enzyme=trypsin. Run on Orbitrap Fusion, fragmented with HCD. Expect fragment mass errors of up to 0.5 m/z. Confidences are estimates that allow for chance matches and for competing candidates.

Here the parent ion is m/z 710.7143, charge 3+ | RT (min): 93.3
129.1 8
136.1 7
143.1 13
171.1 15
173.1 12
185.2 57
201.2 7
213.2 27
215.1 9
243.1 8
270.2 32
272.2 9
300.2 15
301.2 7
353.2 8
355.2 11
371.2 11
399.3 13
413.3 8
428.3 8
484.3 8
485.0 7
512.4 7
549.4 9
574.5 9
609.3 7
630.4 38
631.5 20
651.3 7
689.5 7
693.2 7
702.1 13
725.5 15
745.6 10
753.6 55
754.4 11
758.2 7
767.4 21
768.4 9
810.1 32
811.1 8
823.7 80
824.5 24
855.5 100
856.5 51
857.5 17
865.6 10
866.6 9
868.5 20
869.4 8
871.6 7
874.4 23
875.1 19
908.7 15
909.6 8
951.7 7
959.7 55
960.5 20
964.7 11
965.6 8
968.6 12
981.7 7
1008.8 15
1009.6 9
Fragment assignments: none made
Possible identities: unidentified